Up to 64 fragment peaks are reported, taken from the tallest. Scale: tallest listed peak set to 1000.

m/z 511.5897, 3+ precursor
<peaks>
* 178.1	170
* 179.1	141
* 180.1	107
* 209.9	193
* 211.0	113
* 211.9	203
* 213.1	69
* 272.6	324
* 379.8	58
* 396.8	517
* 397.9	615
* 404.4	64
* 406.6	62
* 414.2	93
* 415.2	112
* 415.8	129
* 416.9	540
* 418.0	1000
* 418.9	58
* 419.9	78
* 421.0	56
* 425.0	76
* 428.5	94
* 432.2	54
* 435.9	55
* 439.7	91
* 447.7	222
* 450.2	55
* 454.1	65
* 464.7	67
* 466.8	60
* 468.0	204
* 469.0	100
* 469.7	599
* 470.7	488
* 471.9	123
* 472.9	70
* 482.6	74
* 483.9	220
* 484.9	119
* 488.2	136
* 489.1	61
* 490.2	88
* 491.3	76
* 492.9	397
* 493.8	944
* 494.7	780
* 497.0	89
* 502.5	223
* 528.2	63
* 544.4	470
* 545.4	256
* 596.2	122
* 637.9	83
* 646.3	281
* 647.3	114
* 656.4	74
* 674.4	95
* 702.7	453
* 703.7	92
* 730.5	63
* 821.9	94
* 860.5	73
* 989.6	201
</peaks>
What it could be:
- KLTSDEEGEPSGKR: very high
Modified residues: none
Molecular formula: C62H105N19O26
Monoisotopic mass: 1531.7478 Da
Precursor mass error: -0.4 ppm
Protein: RNA polymerase-associated protein LEO1 (LEO1, Q8WVC0)
Residues: 627-640
Order taken from the database: L2-T3, S4-E6, P10-R14
Labelled peaks:
  397.9 y11 3+
  544.4 y5
  702.7 y13 2+
  646.3 y12 2+ or a6
  989.6 b9
  596.2 y11 2+
  674.4 b6
  860.5 b8
  730.5 y7

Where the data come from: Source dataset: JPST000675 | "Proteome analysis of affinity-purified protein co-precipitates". The sample was sourced from Homo sapiens. Proteins co-purifying with affinity-purified constructs from nucleosome/chromatin fractions of HEK293T cells were identified by mass spectrometry. Cleavage enzyme: trypsin. Fragments were measured at unit resolution, so match them within 0.5 m/z.